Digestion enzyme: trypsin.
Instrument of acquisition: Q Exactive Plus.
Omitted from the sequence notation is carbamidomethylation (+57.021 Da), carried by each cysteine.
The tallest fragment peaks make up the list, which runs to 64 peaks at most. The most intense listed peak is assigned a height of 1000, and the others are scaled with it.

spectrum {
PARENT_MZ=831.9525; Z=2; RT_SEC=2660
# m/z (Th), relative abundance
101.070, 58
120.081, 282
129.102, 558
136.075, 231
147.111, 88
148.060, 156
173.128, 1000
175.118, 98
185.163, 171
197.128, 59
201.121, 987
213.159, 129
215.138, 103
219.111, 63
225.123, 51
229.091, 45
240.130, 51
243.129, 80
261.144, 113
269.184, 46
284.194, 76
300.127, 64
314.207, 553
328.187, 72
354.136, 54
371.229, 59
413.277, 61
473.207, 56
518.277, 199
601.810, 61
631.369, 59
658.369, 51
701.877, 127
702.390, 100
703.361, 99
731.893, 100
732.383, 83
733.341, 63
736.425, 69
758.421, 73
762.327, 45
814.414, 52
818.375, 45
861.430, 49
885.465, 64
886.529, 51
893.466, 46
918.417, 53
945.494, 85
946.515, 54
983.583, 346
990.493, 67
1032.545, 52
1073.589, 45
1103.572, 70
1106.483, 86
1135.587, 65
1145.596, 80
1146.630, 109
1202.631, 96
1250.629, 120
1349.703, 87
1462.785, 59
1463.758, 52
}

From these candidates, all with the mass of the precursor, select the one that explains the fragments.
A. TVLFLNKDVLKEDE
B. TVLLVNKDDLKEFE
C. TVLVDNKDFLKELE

Answer: C

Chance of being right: 99%
Assigned peaks:
mz,ion
148.060,y1
261.144,y2
518.277,y4
631.369,y5
893.466,y7
1135.587,y9
1250.629,y10
1349.703,y11
1462.785,y12
731.893,y12^2
201.121,b2
314.207,b3
413.277,b4
885.465,b8
1032.545,b9
701.877,b12^2
758.421,b13^2
173.128,a2
185.163,int. VL-CO
213.159,int. VL
328.187,int. LVD
371.229,int. LKE
120.081,immonium F